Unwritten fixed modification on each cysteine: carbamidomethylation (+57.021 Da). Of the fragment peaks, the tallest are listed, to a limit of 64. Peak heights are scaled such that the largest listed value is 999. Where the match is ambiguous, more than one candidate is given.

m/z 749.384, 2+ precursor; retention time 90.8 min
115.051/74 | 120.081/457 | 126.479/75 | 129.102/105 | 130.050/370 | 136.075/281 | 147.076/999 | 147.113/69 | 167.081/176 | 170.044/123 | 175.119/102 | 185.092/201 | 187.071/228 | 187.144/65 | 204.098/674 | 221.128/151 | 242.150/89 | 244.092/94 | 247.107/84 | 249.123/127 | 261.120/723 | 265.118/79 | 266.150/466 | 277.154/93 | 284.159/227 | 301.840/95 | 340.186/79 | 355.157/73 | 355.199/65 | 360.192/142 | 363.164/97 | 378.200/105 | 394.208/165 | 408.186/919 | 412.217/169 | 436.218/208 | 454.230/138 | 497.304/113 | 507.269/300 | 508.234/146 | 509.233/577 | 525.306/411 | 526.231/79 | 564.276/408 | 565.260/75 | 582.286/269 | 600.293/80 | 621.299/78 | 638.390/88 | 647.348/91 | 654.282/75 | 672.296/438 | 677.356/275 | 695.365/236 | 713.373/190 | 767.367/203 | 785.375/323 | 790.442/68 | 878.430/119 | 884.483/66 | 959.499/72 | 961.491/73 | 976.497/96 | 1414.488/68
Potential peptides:
#1 STPSVAGIIYTFGGQ, 98%
Mods: none
Chemical formula: C68H104N16O22
Monoisotopic mass: 1496.7511 Da
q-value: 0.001
Protein match: ATP citrate synthase (acl1, A0A8S8ZNB4)
Position in protein: 82-96
Neutral mass: 1496.753 Da
Specificity: one end was not made by the enzyme
Interpreted peaks: 147.08 [y(1)] | 204.10 [y(2)] | 261.12 [y(3)] | 408.19 [y(4)] | 509.23 [y(5)] | 672.30 [y(6)] | 785.38 [y(7)] | 600.29 [b(7)] | 713.37 [b(8)] | 130.05 [y(1)-NH3] | 187.07 [y(2)-NH3] | 244.09 [y(3)-NH3] | 654.28 [y(6)-H2O] | 767.37 [y(7)-H2O] | 355.16 [b(4)-H2O] | 454.23 [b(5)-H2O] | 582.29 [b(7)-H2O] | 695.37 [b(8)-H2O] | 115.05 [internal GG] | 167.08 [internal PS-H2O] | 185.09 [internal PS] | 221.13 [internal TF-CO] | 242.15 [internal AGI] | 247.11 [internal YT-H2O] | 249.12 [internal TF] | 265.12 [internal YT] | 266.15 [internal PSV-H2O] | 277.15 [internal IY] | 284.16 [internal PSV] | 355.20 [internal PSVA] | 360.19 [internal IYT-H2O] | 363.16 [internal TFGG] | 378.20 [internal IYT] | 412.22 [internal PSVAG] | 120.08 [F immonium] | 136.08 [Y immonium]

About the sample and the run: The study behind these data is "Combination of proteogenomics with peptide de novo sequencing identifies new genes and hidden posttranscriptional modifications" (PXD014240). Biological source: Sordaria macrospora. Conditions of this sample: strain: R19027 (wild type); genotype: wild type; genome: PRJNA391581; material: mycelium; time: 7 days; medium: BMM liquid medium; method: trypsin digestion, pH 8. Protease used: trypsin.